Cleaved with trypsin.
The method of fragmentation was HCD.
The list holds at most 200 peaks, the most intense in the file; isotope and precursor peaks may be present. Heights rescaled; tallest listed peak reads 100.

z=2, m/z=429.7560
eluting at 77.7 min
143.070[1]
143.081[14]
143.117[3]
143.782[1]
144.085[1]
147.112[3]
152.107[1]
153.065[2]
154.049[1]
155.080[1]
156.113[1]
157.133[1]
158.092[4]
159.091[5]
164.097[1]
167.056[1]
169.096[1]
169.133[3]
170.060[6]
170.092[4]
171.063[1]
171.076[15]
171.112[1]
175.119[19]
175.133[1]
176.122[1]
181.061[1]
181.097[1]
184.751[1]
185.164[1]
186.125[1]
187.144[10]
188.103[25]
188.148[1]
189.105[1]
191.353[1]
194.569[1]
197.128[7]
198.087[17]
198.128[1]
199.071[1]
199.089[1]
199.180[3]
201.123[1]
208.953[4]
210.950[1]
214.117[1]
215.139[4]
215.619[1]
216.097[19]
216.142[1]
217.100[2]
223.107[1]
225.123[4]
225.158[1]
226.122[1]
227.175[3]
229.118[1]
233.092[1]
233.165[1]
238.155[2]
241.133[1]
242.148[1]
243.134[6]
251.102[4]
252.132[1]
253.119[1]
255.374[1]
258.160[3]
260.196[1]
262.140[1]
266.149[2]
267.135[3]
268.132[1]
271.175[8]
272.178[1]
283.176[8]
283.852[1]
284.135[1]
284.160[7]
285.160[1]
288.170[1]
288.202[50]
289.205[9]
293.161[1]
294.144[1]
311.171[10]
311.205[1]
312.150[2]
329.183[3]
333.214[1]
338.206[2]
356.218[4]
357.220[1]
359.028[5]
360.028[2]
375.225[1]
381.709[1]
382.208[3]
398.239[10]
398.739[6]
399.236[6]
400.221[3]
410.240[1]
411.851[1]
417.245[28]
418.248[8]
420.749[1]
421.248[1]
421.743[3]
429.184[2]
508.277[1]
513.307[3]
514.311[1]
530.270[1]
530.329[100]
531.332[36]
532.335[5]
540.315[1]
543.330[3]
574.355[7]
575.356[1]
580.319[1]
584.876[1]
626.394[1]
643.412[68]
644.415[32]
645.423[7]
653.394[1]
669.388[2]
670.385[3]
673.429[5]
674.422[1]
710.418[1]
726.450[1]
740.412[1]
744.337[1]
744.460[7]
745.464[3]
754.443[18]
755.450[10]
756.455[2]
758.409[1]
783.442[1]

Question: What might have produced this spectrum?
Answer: NTILEIR
Estimated confidence: confident, 99%
Other candidates: none

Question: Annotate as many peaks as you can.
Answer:
158.092,y(1)-NH3
175.119,y(1)
176.122,y(1) M+1
187.144,internal-TI-CO
188.103,a(2)
188.148,internal-TI-CO M+1
189.105,a(2) M+1
197.128,internal-TI-H2O
198.087,b(2)-H2O
199.071,b(2)-NH3
199.089,b(2)-H2O M+1
199.180,internal-IL-CO
215.139,internal-TI
216.097,b(2)
216.142,internal-TI M+1
217.100,b(2) M+1
225.123,internal-LE-H2O
227.175,internal-IL
243.134,internal-LE
271.175,y(2)-NH3
272.178,y(2)-NH3 M+1
288.202,y(2)
289.205,y(2) M+1
311.171,b(3)-H2O
329.183,b(3)
338.206,internal-ILE-H2O
356.218,internal-ILE
357.220,internal-ILE M+1
399.236,y(3)-H2O
400.221,y(3)-NH3
417.245,y(3)
418.248,y(3) M+1
420.749,parent-H2O^2+
513.307,y(4)-NH3
514.311,y(4)-NH3 M+1
530.329,y(4)
531.332,y(4) M+1
532.335,y(4) M+2
643.412,y(5)
644.415,y(5) M+1
645.423,y(5) M+2
726.450,y(6)-H2O
744.460,y(6)
745.464,y(6) M+1

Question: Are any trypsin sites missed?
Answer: Count: 0.

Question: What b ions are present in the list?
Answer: b2 and b3.